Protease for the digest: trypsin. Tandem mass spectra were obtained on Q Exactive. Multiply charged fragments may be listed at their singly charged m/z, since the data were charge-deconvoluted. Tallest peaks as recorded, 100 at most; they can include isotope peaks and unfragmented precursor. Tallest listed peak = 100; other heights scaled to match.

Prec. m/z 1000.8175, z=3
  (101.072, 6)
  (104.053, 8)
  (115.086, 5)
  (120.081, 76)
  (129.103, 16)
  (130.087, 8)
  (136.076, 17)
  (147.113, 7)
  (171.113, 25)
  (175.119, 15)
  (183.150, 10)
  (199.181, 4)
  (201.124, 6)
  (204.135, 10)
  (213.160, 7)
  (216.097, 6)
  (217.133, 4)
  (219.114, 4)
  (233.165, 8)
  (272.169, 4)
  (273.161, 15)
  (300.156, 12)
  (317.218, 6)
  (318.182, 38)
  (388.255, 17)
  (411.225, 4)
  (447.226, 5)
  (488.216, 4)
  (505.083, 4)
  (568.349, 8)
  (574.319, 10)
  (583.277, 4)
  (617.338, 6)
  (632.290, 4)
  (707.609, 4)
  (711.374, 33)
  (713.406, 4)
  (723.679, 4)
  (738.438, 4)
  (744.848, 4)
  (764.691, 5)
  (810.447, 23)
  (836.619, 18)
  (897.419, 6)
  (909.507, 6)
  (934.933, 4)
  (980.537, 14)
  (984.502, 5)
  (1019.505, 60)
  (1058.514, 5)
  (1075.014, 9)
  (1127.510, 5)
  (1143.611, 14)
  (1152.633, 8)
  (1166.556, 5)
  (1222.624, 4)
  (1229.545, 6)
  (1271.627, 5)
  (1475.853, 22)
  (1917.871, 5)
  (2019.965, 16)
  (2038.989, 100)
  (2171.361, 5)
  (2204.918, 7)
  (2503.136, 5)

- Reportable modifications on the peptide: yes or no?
  Yes, it is modified: carbamidomethylation on C16.

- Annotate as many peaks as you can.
  y1 = 147.113, y2 = 204.135, y3 = 317.218, y4 = 388.255, y6 = 574.319, y7 = 711.374, y8 = 810.447, y9 = 909.507, y10 = 980.537, y11 = 1143.611, y17++ = 897.419, y19++ = 1019.505, b2 = 171.113, b3 = 318.182, b6 = 617.338, y1-H2O = 129.103, y1-NH3 = 130.087, y19-H2O = 2019.965, y20-NH3++ = 1075.014, internal SQ = 216.097, internal AF = 219.114, internal LAD = 300.156, internal FLAD = 447.226, immonium Q = 101.072, immonium M = 104.053, immonium F = 120.081, immonium Y = 136.076

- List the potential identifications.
  VAFLADMSQPFGGTFC[Carbamidomethyl]QYAVVHADALGK
Conf.: confident
Close rivals: none found

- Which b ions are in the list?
  b2, b3 and b6.